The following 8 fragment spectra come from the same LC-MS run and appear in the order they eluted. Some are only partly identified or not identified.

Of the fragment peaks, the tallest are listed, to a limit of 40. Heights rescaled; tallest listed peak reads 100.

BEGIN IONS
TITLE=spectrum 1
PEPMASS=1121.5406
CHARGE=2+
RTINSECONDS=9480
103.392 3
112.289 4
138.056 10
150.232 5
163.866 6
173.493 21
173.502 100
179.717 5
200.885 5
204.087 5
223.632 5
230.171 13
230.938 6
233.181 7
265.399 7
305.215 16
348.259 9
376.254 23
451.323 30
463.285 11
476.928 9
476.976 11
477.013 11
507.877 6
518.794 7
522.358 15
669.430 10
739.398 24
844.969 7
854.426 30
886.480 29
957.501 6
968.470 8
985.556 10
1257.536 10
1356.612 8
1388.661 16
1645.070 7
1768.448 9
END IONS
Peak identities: {"451.323": "y1 +K[TMTpro]", "522.358": "y2 +A", "669.430": "y3 +F", "886.480": "y5 +GC[Carbamidomethyl]", "985.556": "y6 +V", "1388.661": "y9 +NC[Carbamidomethyl]E", "376.254": "b1 +[TMTpro]-A", "463.285": "b2 +S", "739.398": "b4 +FE", "854.426": "b5 +N[Deamidated]", "968.470": "b6 +N", "1257.536": "b8 +C[Carbamidomethyl]E", "1356.612": "b9 +V", "348.259": "a1", "305.215": "whole tag"}
First choice: [TMTpro]-ASFEN[Deamidated]NC[Carbamidomethyl]EVGC[Carbamidomethyl]FAK[TMTpro]
Match confidence: 0.99
Mass error: -1.1 ppm | Matched intensity: 48% | Cleavages seen: 10 of 13 | Source protein: Eukaryotic translation initiation factor 6 (Eif6, O55135) | Taxon: Mus musculus | Neutral mass: 2241.067 Da

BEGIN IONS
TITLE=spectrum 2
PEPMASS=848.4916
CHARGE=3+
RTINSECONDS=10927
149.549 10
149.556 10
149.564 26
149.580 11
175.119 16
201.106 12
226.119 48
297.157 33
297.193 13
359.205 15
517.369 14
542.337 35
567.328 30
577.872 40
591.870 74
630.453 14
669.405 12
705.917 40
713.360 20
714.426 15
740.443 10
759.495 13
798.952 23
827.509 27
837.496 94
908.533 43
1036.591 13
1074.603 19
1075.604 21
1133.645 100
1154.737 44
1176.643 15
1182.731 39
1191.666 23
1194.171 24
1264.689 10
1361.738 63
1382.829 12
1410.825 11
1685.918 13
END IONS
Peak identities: {"175.119": "y1 +R", "669.405": "y7", "740.443": "y8 +A", "837.496": "y9 +P", "908.533": "y10 +A", "1036.591": "y11 +Q", "1133.645": "y12 +P", "567.328": "y12 2+", "1264.689": "y13 +M", "1361.738": "y14 +P", "1685.918": "y18", "542.337": "b9 2+", "1182.731": "b10 +V", "591.870": "b10 2+", "1410.825": "b12 +PM", "705.917": "b12 2+", "1154.737": "a10", "1382.829": "a12", "226.119": "int(PQ)", "297.157": "int(PQA)"}
First choice: [TMTpro]-AAGR[Dimethyl]GIPAGVPMPQAPAGLAGPVR
Match confidence: 0.35
Lower-ranked matches: another sequence or form (prob. 0.65)
Neutral mass: 2542.453 Da

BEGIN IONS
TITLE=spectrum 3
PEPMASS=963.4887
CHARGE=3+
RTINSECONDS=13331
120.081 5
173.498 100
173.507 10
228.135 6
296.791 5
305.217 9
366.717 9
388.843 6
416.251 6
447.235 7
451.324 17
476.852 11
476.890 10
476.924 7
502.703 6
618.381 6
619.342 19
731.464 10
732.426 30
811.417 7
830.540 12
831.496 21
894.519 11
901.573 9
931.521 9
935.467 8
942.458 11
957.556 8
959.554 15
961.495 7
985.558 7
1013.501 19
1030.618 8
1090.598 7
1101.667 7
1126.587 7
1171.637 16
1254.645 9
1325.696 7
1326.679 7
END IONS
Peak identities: {"447.235": "y4", "811.417": "y7 +NHL", "942.458": "y8 +M", "1013.501": "y9 +A", "1126.587": "y10 +L", "1254.645": "y11 +Q", "619.342": "b3 +[TMTpro]-ENA", "732.426": "b4 +L", "831.496": "b5 +V", "959.554": "b6 +Q", "1090.598": "b7 +M", "305.217": "whole tag"}
First choice: [TMTpro]-ENALVQMADASQAQLAMNHLSGQR with an M+1 precursor
Match confidence: 0.98
Matched intensity: 33% | Cleavages seen: 11 of 23 | Source protein: Polypyrimidine tract-binding protein 3 (Ptbp3, Q8BHD7) | Taxon: Mus musculus | Neutral mass: 2887.444 Da (M+1 peak)

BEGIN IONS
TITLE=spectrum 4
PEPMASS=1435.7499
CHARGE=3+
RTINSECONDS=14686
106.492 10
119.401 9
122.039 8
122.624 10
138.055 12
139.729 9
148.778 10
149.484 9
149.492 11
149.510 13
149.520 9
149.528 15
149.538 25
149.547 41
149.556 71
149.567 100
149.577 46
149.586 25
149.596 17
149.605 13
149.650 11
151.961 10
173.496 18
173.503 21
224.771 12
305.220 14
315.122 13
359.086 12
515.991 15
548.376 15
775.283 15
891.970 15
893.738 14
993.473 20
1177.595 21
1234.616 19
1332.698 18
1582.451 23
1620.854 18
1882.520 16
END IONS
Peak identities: {"1620.854": "y16", "993.473": "b6", "1177.595": "b8 +AI", "1234.616": "b9 +G"}
First choice: [TMTpro]-EEETEAAIGAPPAAPEGPETK[TMTpro]PVLMPLTEGPGAEGPR with an M+1 precursor
Match confidence: 0.60
Lower-ranked matches: another sequence or form (prob. 0.40)
Neutral mass: 4304.228 Da (M+1 peak)

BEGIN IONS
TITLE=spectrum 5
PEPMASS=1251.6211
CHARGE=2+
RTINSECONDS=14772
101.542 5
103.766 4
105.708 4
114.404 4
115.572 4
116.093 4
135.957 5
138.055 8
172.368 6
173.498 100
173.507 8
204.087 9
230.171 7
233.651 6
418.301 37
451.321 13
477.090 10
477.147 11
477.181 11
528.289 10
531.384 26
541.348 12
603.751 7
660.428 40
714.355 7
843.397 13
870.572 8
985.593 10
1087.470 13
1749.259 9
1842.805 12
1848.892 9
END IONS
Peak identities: {"528.289": "y6", "714.355": "y8 +GE", "843.397": "y9 +E", "1087.470": "y11 +ED", "418.301": "b1 +[TMTpro]-L", "531.384": "b2 +L", "660.428": "b3 +E", "870.572": "b5 +PL", "985.593": "b6 +D"}
First choice: [TMTpro]-LLEPLDLSGGDEDEGEAAGGPR with an M+1 precursor
Match confidence: 0.90
Matched intensity: 38% | Cleavages seen: 9 of 21 | Neutral mass: 2501.228 Da (M+1 peak)

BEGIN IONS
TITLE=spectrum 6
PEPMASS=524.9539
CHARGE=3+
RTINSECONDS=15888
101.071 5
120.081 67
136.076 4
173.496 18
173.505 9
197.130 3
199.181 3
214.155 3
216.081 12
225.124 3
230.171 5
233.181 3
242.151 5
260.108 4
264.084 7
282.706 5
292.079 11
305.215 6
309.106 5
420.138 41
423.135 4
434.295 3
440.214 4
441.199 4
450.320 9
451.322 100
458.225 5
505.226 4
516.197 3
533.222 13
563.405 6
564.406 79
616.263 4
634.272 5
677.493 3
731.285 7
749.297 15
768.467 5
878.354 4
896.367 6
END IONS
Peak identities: {"451.322": "y1 +K[TMTpro]", "564.406": "y2 +L", "282.706": "y2 2+", "677.493": "y3 +I", "292.079": "b2 +C[Carbamidomethyl]M", "420.138": "b3 +Q", "533.222": "b4 +L", "634.272": "b5 +T", "749.297": "b6 +D", "896.367": "b7 +F", "434.295": "y1-NH3", "516.197": "b4-NH3", "616.263": "b5-H2O", "731.285": "b6-H2O", "878.354": "b7-H2O", "264.084": "a2", "505.226": "a4", "214.155": "int(QL-CO)", "242.151": "int(QL)", "260.108": "int(MQ)", "458.225": "int(QLTD)", "101.071": "immonium Q", "120.081": "immonium F", "305.215": "whole tag"}
First choice: C[Carbamidomethyl]MQLTDFILK[TMTpro]
Match confidence: 0.99
Mass error: +1.4 ppm | Matched intensity: 81% | Cleavages seen: 8 of 9 | Neutral mass: 1571.840 Da

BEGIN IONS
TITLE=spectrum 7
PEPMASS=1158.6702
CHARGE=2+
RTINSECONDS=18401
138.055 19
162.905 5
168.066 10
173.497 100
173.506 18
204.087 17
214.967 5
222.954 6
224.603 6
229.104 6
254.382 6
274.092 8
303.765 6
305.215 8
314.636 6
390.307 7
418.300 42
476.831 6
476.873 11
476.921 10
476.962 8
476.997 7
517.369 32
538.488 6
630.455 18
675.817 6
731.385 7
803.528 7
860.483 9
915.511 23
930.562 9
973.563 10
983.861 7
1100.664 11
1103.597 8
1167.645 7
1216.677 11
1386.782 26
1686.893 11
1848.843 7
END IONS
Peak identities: {"915.511": "y8", "1103.597": "y10 +ST", "1216.677": "y11 +L", "1386.782": "y13 +GI", "1686.893": "y16 +GQN[Deamidated]", "418.300": "b1 +[TMTpro]-L", "517.369": "b2 +V", "630.455": "b3 +I", "930.562": "b6 +GQN[Deamidated]", "1100.664": "b8 +GI", "390.307": "a1", "305.215": "whole tag"}
First choice: [TMTpro]-LVIGQN[Deamidated]GILSTPAVSC[Carbamidomethyl]IIR
Match confidence: 0.90
Mass error: +2.2 ppm | Matched intensity: 38% | Cleavages seen: 7 of 18 | Source protein: Phosphoglucomutase-1 (Pgm1, Q9D0F9) | Taxon: Mus musculus | Neutral mass: 2315.326 Da

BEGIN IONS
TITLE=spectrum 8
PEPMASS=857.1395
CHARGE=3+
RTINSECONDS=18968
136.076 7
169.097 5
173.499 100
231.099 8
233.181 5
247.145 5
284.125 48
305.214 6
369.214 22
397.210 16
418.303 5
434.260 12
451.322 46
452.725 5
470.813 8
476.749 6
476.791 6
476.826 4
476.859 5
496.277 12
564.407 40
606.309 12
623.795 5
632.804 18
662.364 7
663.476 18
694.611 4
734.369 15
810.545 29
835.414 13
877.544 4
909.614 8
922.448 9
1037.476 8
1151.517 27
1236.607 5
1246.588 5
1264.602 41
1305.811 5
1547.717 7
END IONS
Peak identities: {"451.322": "y1 +K[TMTpro]", "564.407": "y2 +L", "663.476": "y3 +V", "810.545": "y4 +F", "909.614": "y5 +V", "1305.811": "y9", "434.260": "b1 +[TMTpro]-E", "606.309": "b3 +GD", "734.369": "b4 +Q", "835.414": "b5 +T", "922.448": "b6 +S", "1037.476": "b7 +N[Deamidated]", "1151.517": "b8 +N", "1264.602": "b9 +I", "1547.717": "b12 +PAD", "1246.588": "b9-H2O", "1236.607": "a9", "169.097": "int(PA)", "247.145": "int(VF)", "284.125": "int(PAD)", "397.210": "int(IPAD)", "496.277": "int(PADIV)", "305.214": "whole tag"}
First choice: [TMTpro]-EGDQTSN[Deamidated]NIPADIVFVLK[TMTpro]
Match confidence: 0.95
Mass error: +1.3 ppm | Matched intensity: 64% | Cleavages seen: 14 of 17 | Source protein: DnaJ homolog subfamily B member 1 (Dnajb1, Q9QYJ3) | Taxon: Mus musculus | Neutral mass: 2568.397 Da

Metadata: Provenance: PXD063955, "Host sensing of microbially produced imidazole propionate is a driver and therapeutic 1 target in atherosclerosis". The sample was obtained from Mus musculus. Digestion: trypsin. The instrument in this experiment was Orbitrap Fusion; ions were fragmented by HCD.